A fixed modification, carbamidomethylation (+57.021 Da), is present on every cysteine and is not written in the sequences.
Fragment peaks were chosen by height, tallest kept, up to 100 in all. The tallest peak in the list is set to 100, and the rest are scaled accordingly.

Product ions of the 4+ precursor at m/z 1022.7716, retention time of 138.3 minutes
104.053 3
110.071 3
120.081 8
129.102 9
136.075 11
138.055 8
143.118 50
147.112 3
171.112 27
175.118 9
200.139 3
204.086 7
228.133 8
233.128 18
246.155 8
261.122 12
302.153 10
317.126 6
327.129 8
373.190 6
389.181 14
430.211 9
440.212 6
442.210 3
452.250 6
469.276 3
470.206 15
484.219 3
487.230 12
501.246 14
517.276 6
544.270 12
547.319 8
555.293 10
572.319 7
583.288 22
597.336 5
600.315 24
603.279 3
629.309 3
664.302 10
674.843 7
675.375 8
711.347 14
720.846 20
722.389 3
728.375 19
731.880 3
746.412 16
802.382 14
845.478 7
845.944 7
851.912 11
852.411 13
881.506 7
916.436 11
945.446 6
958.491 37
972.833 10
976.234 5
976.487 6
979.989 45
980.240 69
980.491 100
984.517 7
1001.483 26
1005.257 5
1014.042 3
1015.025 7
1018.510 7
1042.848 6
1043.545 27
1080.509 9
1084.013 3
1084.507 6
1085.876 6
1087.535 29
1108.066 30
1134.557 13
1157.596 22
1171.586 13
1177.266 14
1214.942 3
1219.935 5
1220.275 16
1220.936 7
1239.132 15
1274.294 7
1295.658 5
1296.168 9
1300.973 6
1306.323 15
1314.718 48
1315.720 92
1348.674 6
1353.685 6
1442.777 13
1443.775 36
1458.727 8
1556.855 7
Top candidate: AVPYQKFEAHPNDLYVEGLPENIPFRSPSWYGIPR via the M+1 peak
Confidence in the match: 90%
Alternatives: n/a
Modified residues: none
Matched intensity: 44%
From protein: General transcription factor II-I (GTF2I, P78347)
Protein positions: 489-523
Annotated peaks:
980.49 y33^4 13C2
980.24 y33^4 13C
143.12 a2
979.99 y33^4
958.49 y16^2
1108.07 y19^2
1043.55 y18^2
171.11 b2
1001.48 b17^2
1157.60 y20^2
1239.13 y21^2
1306.32 y33^3
389.18 internal-PYQ
1171.59 b10
136.08 Imm-Y
972.83 y25^3
175.12 y1
1296.17 y22^2 13C
120.08 Imm-F
327.13 internal-PND
1458.73 y25^2
674.84 y11-NH3^2
1015.03 y17^2
1018.51 y26^3
517.28 internal-PYQK
440.21 internal-PNDL
1348.67 y11-NH3
1295.66 y22^2
731.88 y12^2
110.07 Imm-H
603.28 internal-PNDLY

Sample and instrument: organism=Homo sapiens. Proteins were digested with trypsin. Fragmentation = HCD.